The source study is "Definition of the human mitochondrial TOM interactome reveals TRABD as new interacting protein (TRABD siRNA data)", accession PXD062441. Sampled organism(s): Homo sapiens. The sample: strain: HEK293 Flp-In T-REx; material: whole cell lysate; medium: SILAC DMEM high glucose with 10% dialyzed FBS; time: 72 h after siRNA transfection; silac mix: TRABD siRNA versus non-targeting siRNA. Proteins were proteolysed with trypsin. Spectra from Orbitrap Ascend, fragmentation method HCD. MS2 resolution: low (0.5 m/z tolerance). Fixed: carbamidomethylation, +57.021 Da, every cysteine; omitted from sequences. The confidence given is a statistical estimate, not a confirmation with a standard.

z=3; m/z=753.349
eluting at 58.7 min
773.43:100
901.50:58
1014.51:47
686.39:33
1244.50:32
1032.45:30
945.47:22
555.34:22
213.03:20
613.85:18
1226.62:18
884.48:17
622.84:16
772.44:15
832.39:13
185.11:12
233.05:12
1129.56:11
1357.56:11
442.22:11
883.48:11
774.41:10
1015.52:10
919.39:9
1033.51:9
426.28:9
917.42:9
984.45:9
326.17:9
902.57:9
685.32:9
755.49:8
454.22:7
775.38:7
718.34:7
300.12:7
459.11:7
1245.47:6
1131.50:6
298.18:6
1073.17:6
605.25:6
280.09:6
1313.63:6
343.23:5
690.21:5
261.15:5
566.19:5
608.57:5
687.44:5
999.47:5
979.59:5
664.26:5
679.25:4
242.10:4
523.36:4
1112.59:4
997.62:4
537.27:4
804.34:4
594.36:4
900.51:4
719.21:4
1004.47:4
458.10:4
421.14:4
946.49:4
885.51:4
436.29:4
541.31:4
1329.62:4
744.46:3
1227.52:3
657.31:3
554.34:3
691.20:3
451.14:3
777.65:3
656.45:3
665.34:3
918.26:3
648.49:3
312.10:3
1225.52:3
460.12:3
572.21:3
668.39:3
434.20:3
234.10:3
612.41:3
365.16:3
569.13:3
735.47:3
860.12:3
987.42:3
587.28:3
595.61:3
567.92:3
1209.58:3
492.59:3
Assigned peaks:
y1 +R[+10.0083] 185.11
y2 +I 298.18
y3 +Q 426.28
y4 +E 555.34
y5 +M 686.39
y6 +S 773.43
y7 +Q 901.50
y8 +L 1014.51
y10 +PD 1226.62
y11 +S 1313.63
y11++ 657.31
y16++ 919.39
y17++ +C 999.47
y18++ +F 1073.17
b2 +IF 261.15
b3 +C 421.14
b5 +CH 718.34
b7 +GG 832.39
b8 +L 945.47
b9 +S 1032.45
b11 +PD 1244.50
b11++ 622.84
b12 +L 1357.56
y4-H2O 537.27
y5-H2O 668.39
y7-H2O 883.48
y7-NH3 884.48
y10++ or b11-H2O++ 613.85
y9 or b10 1129.56
y5 isotope 687.44
b5 isotope 719.21
y6 isotope 774.41
y7-NH3 isotope 885.51
y7 isotope 902.57
b8 isotope 946.49
y8 isotope 1015.52
b9 isotope 1033.51
y10 isotope 1227.52
b11 isotope 1245.47
Best match: IFCCHGGLSPDLQSMEQIR[+10.0083]
Estimated probability: 0.99
Alternative assignments: none found
Calculated mass: 2257.0317 Da; Share of listed intensity explained: 66%; Bond coverage: 15 of 18; Stretches of unproven order: C4-H5, P10-D11